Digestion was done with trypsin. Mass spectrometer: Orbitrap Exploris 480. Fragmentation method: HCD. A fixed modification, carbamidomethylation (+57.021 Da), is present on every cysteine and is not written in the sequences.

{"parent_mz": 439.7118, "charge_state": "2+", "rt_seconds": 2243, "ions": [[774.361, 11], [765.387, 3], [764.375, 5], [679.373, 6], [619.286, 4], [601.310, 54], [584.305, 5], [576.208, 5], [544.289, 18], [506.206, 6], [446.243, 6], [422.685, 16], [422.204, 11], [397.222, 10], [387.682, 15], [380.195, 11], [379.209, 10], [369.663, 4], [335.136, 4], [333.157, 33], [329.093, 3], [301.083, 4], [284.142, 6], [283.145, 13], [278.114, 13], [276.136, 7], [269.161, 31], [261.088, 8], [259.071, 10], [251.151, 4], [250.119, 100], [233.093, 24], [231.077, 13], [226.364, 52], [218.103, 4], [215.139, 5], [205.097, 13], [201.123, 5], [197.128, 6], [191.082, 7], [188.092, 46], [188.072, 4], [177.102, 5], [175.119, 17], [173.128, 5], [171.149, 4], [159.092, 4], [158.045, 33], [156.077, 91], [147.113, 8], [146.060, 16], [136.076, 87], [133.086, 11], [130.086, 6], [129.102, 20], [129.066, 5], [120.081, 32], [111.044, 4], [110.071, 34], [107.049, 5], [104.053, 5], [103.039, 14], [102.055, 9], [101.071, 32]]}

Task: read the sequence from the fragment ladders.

For precursor m/z 439.7118 and charge 2+: neutral mass 877.409 Da.

y ladder (C-terminus first), start = water + proton (19.018):
y1 156.077: +137.059 = H
y2 269.161: +113.084 = L/I
y3 397.222: +128.061 = Q
y4 544.289: +147.067 = F
y5 601.310: +57.021 = G
y6 764.375: +163.065 = Y
From the end of the y ladder to the whole peptide (MH+): 114.04 = N

For the b series, read from the N-terminus and start from a proton (1.007):
b2 278.114: +277.107 = a gap (could be N + Y, in either order)
b3 335.136: +57.022 = G

This spectrum was matched to NYGFQIH, which has a computed mass of 877.408 Da. Caveat: nothing in these steps tells L from I.

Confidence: 0.99
Marked peaks:
m/z 101.07: Q immonium
m/z 110.07: H immonium
m/z 120.08: F immonium
m/z 136.08: Y immonium
m/z 156.08: y1+
m/z 177.10: int. GF-CO
m/z 205.10: int. GF
m/z 250.12: a2+
m/z 251.15: y2-H2O+
m/z 261.09: b2-NH3+
m/z 269.16: y2+
m/z 276.14: int. FQ
m/z 278.11: b2+
m/z 333.16: int. GFQ
m/z 335.14: b3+
m/z 379.21: y3-H2O+
m/z 380.20: y3-NH3+
m/z 397.22: y3+
m/z 446.24: int. GFQI
m/z 544.29: y4+
m/z 601.31: y5+
m/z 764.38: y6+